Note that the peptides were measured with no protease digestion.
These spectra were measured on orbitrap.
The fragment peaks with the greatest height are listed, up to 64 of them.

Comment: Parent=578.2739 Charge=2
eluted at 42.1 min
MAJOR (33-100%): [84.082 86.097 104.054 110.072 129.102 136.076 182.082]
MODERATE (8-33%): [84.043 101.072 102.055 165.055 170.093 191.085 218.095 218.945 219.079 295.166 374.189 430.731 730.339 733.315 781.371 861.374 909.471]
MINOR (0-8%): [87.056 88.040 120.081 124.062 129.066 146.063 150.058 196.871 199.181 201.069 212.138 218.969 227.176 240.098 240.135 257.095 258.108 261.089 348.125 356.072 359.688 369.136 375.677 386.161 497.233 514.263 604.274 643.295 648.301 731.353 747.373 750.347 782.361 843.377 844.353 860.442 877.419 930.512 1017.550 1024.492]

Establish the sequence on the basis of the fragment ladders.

The precursor m/z of 578.2739 at charge 2+ translates to a neutral mass of 1154.533 Da.

y series, C-terminal residue first, counted from water plus a proton (19.018):
y1 182.082: +163.064 = Y
y2 295.166: +113.084 = L/I
y? 1024.492: +729.326 = a gap (residues unknown)
Whole peptide (MH+) minus the last y ion: 131.05 = M

b-ion series, N-terminus onward, starting at 1.007 (a proton):
b2 219.079: +218.072 = tentatively A + M(+15.99), or M + S, order unknown
b3 348.125: +129.046 = E
b5 604.274: +256.149 = tentatively K + Q, order unknown
b6 733.315: +129.041 = E
b7 861.374: +128.059 = Q
Gap between the last b ion and the whole peptide (MH+, less water): 276.16 = tentatively L/I + Y, order unknown

b 219.079 plus y 1024.492 differs from the neutral mass plus two protons by 87.02 = S

Combined: MSE[gap 256.149]EQLY. These steps give only the mass of each gap. Read L as L or I.

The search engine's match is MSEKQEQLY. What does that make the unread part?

Gap 256.149 -> KQ (256.154)
Peptide mass: 1154.528 Da (calculated).

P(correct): 0.99
Ion assignments: 86.097: Imm-L/I; 104.054: Imm-M; 182.082: y1; 136.076: Imm-Y; 84.082: Imm-K-NH3; 861.374: b7; 295.166: y2; 84.043: Imm-E-H2O; 101.072: Imm-Q; 219.079: b2; 102.055: Imm-E; 191.085: a2; 733.315: b6; 604.274: b5; 258.108: internal-QE; 1024.492: y8; 201.069: b2-H2O; 844.353: b7-NH3; 240.098: internal-QE-H2O; 514.263: internal-KQEQ; 348.125: b3